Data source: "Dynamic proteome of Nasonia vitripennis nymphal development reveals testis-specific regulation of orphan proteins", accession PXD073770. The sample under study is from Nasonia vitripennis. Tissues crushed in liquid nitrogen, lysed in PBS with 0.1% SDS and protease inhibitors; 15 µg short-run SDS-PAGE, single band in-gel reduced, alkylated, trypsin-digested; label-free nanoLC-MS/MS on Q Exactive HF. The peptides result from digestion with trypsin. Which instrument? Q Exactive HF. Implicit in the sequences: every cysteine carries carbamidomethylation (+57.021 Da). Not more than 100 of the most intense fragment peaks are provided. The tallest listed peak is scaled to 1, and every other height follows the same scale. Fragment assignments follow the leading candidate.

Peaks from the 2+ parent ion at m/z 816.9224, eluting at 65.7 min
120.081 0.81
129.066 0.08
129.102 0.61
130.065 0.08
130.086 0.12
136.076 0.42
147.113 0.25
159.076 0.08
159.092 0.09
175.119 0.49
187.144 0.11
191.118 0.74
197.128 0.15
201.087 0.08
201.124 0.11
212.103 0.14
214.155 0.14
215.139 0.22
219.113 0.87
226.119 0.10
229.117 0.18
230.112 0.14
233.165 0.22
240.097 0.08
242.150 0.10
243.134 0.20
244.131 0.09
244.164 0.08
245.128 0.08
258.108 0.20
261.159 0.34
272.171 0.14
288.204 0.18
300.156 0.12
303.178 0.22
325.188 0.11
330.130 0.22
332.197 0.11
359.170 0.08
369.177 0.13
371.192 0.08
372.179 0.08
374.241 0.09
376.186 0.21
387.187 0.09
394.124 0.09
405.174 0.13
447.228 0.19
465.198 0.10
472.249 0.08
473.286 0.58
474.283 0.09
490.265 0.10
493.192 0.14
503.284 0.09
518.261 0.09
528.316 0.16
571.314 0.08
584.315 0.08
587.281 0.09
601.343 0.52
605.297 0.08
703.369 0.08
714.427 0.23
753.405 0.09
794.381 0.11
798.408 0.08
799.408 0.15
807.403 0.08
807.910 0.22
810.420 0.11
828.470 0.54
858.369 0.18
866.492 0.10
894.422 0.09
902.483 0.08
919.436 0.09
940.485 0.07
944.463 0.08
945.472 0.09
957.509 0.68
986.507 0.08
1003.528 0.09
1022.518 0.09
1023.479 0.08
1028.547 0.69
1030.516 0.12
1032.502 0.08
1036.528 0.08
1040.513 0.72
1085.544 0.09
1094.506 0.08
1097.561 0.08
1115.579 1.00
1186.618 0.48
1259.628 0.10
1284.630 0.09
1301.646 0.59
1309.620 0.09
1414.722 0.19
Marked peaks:
175.119 y1 +R
303.178 y2 +Q
473.286 y4 +GL
601.343 y5 +Q
714.427 y6 +I
828.470 y7 +N
957.509 y8 +E
1028.547 y9 +A
1115.579 y10 +S
1186.618 y11 +A
1301.646 y12 +D
1414.722 y13 +L
219.113 b2 +AF
332.197 b3 +L
447.228 b4 +D
518.261 b5 +A
605.297 b6 +S
1032.502 b10
584.315 y5-17
940.485 y8-17
1097.561 y10-18
1284.630 y12-17
587.281 b6-18
191.118 a2
490.265 a5
807.910 precursor-18^2
159.076 int(AS)
201.087 int(AE)
201.124 int(LD-28)
212.103 int(ASA-18)
214.155 int(IQ-28)
229.117 int(LD)
230.112 int(ASA)
233.165 int(FL-28)
242.150 int(IQ)
261.159 int(FL)
300.156 int(LDA)
376.186 int(FLD)
387.187 int(LDAS)
120.081 Imm-F
Interpretation: AFLDASAENIQGLQR (confidence 0.99)
Mods: none
Elemental formula: C70H113N21O24
Calculated mass: 1631.8267 Da
Matched intensity: 60%
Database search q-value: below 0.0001
From protein: Nucleoporin Nup54 (A0A7M7GBR5)
Residues: 471-485
Taxon: Nasonia vitripennis
Precursor neutral mass: 1631.830 Da
Residues whose order the peaks leave open: A1-F2, G12-L13